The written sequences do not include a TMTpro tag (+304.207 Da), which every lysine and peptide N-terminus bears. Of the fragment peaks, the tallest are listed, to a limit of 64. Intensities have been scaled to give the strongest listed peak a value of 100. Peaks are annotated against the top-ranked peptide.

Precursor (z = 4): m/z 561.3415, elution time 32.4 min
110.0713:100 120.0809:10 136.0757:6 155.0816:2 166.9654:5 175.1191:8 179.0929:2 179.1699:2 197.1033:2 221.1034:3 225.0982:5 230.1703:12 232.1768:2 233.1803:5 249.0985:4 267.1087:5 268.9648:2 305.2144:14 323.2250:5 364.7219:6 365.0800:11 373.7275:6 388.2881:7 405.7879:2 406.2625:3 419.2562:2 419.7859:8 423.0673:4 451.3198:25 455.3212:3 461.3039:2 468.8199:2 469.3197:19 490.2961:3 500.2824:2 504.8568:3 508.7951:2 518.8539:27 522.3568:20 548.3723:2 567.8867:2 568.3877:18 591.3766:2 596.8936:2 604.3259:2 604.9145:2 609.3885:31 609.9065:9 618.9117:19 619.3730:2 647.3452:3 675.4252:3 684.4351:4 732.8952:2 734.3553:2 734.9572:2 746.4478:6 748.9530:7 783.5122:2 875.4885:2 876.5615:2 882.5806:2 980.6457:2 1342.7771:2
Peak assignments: y1 +K 451.32 | y2 +A 522.36 | y3 +S 609.39 | y4 +H 746.45 | y4 2+ 373.73 | y5 +E 875.49 | b1 +T 406.26 | b2 2+ +K 419.79 | b3 2+ +V 469.32 | b4 2+ +V 518.85 | b5 2+ +V 568.39 | b6 2+ +T 618.91 | b7 2+ +M 684.44 | b8 2+ +E 748.95 | y3-H2O 591.38 | y4-H2O 2+ 364.72 | b6-H2O 2+ 609.91 | b7-H2O 2+ 675.43 | internal HS-CO 197.10 | internal HS 225.10 | internal EH-H2O 249.10 | internal EH 267.11 | imm(H) 110.07 | cleaved tag 305.21
ID: TKVVVTMEHSAK (high)
Formula: C81[13C]21H175N19[15N]6O27S; Monoisotopic mass: 2241.3337 Da; Matched intensity: 72%; Neutral mass: 2241.337 Da; Order taken from the database: none

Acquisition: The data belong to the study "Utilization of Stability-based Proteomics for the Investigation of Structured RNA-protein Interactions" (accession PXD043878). Taxon: Homo sapiens. Experimental condition: strain: LNCaP; material: nuclear lysate. Protease: trypsin. Recorded with HCD fragmentation (instrument: Orbitrap Exploris 480).